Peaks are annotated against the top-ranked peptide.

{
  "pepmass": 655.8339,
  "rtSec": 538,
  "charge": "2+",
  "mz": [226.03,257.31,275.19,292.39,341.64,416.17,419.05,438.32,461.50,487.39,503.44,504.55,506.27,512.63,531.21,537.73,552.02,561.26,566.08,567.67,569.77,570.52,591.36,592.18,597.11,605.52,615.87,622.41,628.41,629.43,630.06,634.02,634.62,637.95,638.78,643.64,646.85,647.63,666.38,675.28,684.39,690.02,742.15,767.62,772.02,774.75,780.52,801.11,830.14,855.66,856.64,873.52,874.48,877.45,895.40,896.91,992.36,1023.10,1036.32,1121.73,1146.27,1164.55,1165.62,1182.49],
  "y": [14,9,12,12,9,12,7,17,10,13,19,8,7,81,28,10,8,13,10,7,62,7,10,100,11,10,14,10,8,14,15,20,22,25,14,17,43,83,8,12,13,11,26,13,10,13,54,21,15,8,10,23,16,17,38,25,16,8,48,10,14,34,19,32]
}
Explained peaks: [(275.19, "y2"), (416.17, "b4"), (438.32, "y3"), (512.63, "y8++"), (531.21, "b5"), (569.77, "y9++"), (605.52, "y10++"), (646.85, "p-H2O++"), (647.63, "p-NH3++"), (666.38, "y5"), (780.52, "y6"), (873.52, "b8"), (874.48, "b8 13C"), (877.45, "y7-H2O"), (895.40, "y7"), (1036.32, "b9"), (1164.55, "b10"), (1165.62, "b10 13C")]
Proposed peptide: TADKDNEVYKK, probability 99%
Modifications: none
Theoretical neutral mass: 1309.6514 Da
Intensity explained: 46%
Bonds covered: 9 of 10
Taxon: Anaerotignum neopropionicum
Precursor neutral mass: 1309.653 Da

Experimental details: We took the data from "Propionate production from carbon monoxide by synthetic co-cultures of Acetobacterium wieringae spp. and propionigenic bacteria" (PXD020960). The study covers Acetobacterium wieringae and Anaerotignum neopropionicum DSM 3847. The sample: strain: Acetobacterium wieringae strain JM + Anaerotignum neopropionicum DSM 3847; material: cell pellet; treatment: carbon monoxide with 20 mM acetate; medium: basal medium with 1 mM formate, 0.1 g/L yeast extract, 20 mM acetate, CO/N2/CO2 (50:30:20) headspace; time: day 15; extract: SDS lysate, in-gel trypsin digest; fraction: gel slice 3. Protease: trypsin. Spectra were recorded on LTQ Orbitrap using CID fragmentation. Fragment m/z values are accurate only to about 0.5.